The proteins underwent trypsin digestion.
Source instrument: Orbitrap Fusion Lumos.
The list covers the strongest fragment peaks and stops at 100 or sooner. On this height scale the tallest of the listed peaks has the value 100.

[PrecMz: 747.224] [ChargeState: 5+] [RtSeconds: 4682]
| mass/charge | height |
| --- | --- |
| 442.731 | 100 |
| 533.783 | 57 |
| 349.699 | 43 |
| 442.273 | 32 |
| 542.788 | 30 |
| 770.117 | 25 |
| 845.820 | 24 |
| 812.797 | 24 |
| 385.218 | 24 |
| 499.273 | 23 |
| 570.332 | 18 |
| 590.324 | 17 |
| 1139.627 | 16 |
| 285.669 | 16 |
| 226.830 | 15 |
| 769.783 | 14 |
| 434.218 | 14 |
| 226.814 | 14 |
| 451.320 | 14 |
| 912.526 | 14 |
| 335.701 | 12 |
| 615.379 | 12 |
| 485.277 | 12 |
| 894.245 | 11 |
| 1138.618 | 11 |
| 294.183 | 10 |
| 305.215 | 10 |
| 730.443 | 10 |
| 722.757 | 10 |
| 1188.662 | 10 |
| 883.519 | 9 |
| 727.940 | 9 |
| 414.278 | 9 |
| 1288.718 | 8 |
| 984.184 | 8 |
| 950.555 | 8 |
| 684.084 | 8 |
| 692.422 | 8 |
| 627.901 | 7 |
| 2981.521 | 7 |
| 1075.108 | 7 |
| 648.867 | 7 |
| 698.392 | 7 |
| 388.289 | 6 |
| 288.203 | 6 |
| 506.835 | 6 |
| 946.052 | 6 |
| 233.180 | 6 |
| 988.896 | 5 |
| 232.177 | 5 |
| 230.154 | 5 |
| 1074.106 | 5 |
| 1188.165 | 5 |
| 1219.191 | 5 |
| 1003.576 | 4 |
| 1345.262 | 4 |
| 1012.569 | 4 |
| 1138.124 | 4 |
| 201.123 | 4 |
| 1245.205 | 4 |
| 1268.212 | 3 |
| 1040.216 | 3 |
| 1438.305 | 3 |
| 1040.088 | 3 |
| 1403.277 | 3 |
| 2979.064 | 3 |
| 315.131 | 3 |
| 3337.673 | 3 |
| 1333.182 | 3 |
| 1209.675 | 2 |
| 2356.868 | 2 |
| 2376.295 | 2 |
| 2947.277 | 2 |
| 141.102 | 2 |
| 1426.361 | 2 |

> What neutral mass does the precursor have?
From (m/z − 1.00728) × 5 we get 3731.084 Da.

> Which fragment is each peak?
y1 at 451.320, y3 2+ at 506.835, y5 2+ at 627.901, y6 2+ at 692.422, y7 2+ at 727.940, y9 3+ at 684.084, y12 3+ at 769.783, y13 3+ at 812.797, y14 3+ at 845.820, y15 3+ at 883.519, y16 3+ at 912.526, b1 at 442.273, b2 at 570.332, b2 2+ at 285.669, b3 at 698.392, b3 2+ at 349.699, b4 2+ at 385.218, b5 2+ at 442.731, b6 2+ at 499.273, b7 2+ at 542.788, b9 2+ at 648.867, b15 2+ at 1139.627, b5-NH3 2+ at 434.218, b7-H2O 2+ at 533.783, b8-H2O 2+ at 590.324, a1 at 414.278, int(LS) at 201.123, int(QAD) at 315.131, whole tag at 305.215, y12 3+ isotope at 770.117

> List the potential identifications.
(+304.21)-HQQADLSLVEAADK(+304.21)YAELEK(+304.21)EK(+304.21)
ID confidence: 0.99